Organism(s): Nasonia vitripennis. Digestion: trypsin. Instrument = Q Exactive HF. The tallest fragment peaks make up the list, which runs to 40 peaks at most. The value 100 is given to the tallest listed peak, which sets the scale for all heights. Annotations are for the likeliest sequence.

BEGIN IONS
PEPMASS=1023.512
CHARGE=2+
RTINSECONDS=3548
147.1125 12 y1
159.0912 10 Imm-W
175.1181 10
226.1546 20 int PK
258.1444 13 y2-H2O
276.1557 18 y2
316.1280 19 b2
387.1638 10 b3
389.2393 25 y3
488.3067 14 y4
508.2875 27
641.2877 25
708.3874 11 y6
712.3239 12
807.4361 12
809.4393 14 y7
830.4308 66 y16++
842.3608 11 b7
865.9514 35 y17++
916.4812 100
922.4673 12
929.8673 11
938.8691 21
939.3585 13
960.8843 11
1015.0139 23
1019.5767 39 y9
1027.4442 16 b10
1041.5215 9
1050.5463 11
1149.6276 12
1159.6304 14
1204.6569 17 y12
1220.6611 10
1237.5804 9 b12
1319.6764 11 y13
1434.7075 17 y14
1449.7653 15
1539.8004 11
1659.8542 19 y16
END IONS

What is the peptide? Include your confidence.
1) WEAPKDDGGAPITGYVIEK | almost certain

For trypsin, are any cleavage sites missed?
Yes, 1: after K5.

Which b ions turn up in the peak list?
b2, b3, b7, b10 and b12.